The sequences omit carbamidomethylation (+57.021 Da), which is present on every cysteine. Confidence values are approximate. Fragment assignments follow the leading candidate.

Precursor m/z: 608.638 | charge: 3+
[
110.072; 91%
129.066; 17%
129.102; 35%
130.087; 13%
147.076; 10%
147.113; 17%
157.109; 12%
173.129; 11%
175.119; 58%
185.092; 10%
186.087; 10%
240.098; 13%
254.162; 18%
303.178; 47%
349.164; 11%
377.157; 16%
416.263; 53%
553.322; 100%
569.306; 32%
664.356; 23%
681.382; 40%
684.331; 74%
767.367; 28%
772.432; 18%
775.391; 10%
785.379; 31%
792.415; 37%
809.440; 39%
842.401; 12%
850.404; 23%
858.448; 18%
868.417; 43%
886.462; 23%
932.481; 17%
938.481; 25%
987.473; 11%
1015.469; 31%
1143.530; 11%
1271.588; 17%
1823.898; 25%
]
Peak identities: 110.072 = immonium H; 157.109 = y1-H2O; 175.119 = y1; 185.092 = int. PS; 254.162 = b2; 303.178 = y2; 416.263 = y3; 553.322 = y4; 569.306 = b5; 664.356 = y5-NH3; 681.382 = y5; 684.331 = b6; 767.367 = b7-H2O; 785.379 = b7; 792.415 = y6-NH3; 809.440 = y6; 868.417 = b8-H2O; 938.481 = y7; 987.473 = a9; 1015.469 = b9; 1143.530 = b10; 1271.588 = b11; 1823.898 = prec
Best candidate: RPSLDDTTEQQHIQR
Match confidence: very strong
Modifications: none
Chemical formula: C74H122N26O28
Neutral mass: 1822.892 Da

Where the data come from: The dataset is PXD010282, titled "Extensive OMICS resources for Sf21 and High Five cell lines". The study's record names Spodoptera frugiperda and Trichoplusia ni. The sample: strain: Sf21; material: cells; extract: tryptic peptides, high pH reversed-phase prefractionated; method: MaxQuant Andromeda peak list, HCD FTMS. Protease: trypsin. Processing: isotope clusters collapsed and converted to charge 1; other peaks left as measured.